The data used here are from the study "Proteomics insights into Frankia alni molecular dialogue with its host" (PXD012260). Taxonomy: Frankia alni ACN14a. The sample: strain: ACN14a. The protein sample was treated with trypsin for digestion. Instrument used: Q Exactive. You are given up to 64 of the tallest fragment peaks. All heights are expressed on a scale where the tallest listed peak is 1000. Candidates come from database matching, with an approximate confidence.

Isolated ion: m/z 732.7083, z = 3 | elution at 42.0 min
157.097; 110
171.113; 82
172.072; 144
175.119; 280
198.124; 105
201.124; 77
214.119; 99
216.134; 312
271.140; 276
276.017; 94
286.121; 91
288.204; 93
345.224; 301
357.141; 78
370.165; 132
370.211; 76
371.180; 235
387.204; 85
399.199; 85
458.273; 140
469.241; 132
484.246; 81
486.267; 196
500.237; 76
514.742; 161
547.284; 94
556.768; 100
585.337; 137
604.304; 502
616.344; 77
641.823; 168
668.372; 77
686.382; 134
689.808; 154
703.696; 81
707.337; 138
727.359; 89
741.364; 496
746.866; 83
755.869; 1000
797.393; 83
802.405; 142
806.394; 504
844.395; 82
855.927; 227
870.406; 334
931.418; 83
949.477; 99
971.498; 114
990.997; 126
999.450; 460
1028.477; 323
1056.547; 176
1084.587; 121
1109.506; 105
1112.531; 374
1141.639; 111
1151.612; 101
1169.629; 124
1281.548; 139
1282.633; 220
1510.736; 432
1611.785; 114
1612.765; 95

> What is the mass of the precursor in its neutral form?
A neutral mass of 2195.103 Da follows from (m/z − 1.00728) × 3.

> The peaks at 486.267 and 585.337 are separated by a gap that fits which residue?
The gap is 99.070, which matches valine (V), residue mass 99.068.

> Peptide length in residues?
A total of 21 residues.

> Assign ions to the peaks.
175.119 y1 +R, 345.224 y3 +AV, 547.284 y5 +SD, 604.304 y6 +G, 741.364 y7 +H, 870.406 y8 +E, 999.450 y9 +E, 1112.531 y10 +L, 556.768 y10 2+, 1282.633 y12 +GL, 641.823 y12 2+, 707.337 y13 2+ +M, 1510.736 y14 +P, 755.869 y14 2+, 1611.785 y15 +T, 806.394 y15 2+, 855.927 y16 2+ +V, 990.997 y19 2+ +GNV, 703.696 y20 3+ +K, 216.134 b2 +SK, 486.267 b5 +GNV, 585.337 b6 +V, 686.382 b7 +T, 971.498 b10 +PMG, 1084.587 b11 +L, 746.866 y14-H2O 2+, 797.393 y15-H2O 2+, 198.124 b2-H2O, 469.241 b5-NH3, 668.372 b7-H2O, 458.273 a5, 171.113 GL internal, 172.072 GN internal, 201.124 VT internal, 214.119 NV internal, 271.140 GNV internal, 286.121 PMG internal, 370.211 GNVV internal

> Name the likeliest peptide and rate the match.
SKGNVVTPMGLLEEHGSDAVR (99%)
Another precursor seems to contribute: SPGDC[+57.0215]FDAAVEAAR, charge 2, m/z 733.32; its peaks: 357.141 b4, 616.344 y6, 802.405 y8, 949.477 y9, 1109.506 y10, 1281.548 y12